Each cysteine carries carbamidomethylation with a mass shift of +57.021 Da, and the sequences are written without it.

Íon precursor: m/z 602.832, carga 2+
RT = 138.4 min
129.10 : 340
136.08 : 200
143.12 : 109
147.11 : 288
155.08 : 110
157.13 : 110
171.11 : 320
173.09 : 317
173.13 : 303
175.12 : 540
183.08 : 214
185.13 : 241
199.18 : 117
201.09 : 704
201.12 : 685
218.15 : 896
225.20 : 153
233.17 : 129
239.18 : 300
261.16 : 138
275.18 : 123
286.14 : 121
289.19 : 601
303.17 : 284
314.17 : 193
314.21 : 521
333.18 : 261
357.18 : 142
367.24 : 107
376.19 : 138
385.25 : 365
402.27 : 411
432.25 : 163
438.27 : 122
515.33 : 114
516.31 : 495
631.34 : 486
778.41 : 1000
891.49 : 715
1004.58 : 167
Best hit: EAILFDLLDR
Reliability: confident, 99%
Modified residues: none
Formula: C55H89N13O17
Calculated monoisotopic mass: 1203.6499 Da
Bonds covered: 6 of 9
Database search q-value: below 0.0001
Source protein: Transcriptional regulator, TetR-family (Rmet_3375, Q1LHX9)
Residues: 56-65
Protein's organism: Cupriavidus metallidurans
Order not shown by the fragments: E1-A2, L7-D9
Peak annotations:
129.10 : 340 (n/a)
136.08 : 200 (n/a)
143.12 : 109 (n/a)
147.11 : 288 (n/a)
155.08 : 110 (n/a)
157.13 : 110 (n/a)
171.11 : 320 (n/a)
173.09 : 317 (a2)
173.13 : 303 (n/a)
175.12 : 540 (y1)
183.08 : 214 (b2-H2O)
185.13 : 241 (n/a)
199.18 : 117 (n/a)
201.09 : 704 (b2)
201.12 : 685 (n/a)
218.15 : 896 (n/a)
225.20 : 153 (n/a)
233.17 : 129 (n/a)
239.18 : 300 (n/a)
261.16 : 138 (n/a)
275.18 : 123 (n/a)
286.14 : 121 (n/a)
289.19 : 601 (n/a)
303.17 : 284 (n/a)
314.17 : 193 (b3)
314.21 : 521 (n/a)
333.18 : 261 (n/a)
357.18 : 142 (n/a)
367.24 : 107 (n/a)
376.19 : 138 (internal LFD)
385.25 : 365 (n/a)
402.27 : 411 (n/a)
432.25 : 163 (n/a)
438.27 : 122 (n/a)
515.33 : 114 (n/a)
516.31 : 495 (y4)
631.34 : 486 (y5)
778.41 : 1000 (y6)
891.49 : 715 (y7)
1004.58 : 167 (y8)

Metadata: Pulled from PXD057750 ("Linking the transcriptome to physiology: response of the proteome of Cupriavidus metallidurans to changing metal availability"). The sample under study is from Cupriavidus metallidurans CH34. Recorded for this sample: medium: Tris-buffered mineral salt medium with sodium gluconate. Protein cleavage by trypsin. Run on Orbitrap Exploris 480, fragmented with HCD.